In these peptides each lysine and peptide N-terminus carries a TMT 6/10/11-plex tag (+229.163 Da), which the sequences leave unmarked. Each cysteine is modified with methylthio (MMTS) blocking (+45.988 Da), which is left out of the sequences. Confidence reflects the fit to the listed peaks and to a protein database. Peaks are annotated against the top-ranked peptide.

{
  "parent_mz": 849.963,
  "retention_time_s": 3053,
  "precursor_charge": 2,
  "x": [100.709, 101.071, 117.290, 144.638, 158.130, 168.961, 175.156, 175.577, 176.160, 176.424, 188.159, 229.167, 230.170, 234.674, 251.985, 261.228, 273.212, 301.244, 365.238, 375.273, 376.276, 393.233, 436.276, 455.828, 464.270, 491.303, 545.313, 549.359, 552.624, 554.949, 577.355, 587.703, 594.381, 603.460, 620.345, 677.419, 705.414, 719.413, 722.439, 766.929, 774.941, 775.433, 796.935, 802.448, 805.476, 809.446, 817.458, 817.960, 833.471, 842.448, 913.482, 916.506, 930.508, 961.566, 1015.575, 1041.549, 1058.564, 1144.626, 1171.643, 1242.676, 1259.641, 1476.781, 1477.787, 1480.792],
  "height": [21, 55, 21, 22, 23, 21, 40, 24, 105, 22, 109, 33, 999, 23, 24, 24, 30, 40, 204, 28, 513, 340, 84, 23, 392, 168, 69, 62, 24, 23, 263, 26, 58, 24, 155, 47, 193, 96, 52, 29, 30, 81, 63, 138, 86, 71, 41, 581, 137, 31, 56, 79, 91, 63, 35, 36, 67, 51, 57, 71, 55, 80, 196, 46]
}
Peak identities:
- y1 +K, 376.276
- y2 +D, 491.303
- y3 +E, 620.345
- y4 +V, 719.413
- b1 +Y, 393.233
- b2 +A, 464.270
- b3 +L, 577.355
- b4 +Q, 705.414
- b5 +Q, 833.471
- y5-64, 802.448
- y6-64, 930.508
- y7-64, 1058.564
- y8-64, 1171.643
- b6-64, 916.506
- b7-64, 1015.575
- b8-64, 1144.626
- b9-64, 1259.641
- a1, 365.238
- a2, 436.276
- a3, 549.359
- a4, 677.419
- a5, 805.476
- p-64^2+, 817.960
- immonium Q, 101.071
- tag ion, 230.170
Suggested sequence: YALQQM(ox)VEDK, high
Modified residues: oxidation on M6
Molecular formula: C69[13C]8H125N15[15N]2O23S
Calculated monoisotopic mass: 1697.9064 Da
Intensity explained: 73%
Bonds covered: 9 of 9
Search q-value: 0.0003
Protein: Myomesin 2 (MYOM2, G1T4T6)
Species: Oryctolagus cuniculus
Residues whose order the peaks leave open: none

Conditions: Sample organism: Oryctolagus cuniculus. Sample conditions: strain: New Zealand White; material: left ventricular myocardium; tmt channels: daunorubicin-treated and saline control, 3 animals each. Digestion: trypsin. Peptides were fragmented with HCD and the spectra were recorded on Q Exactive.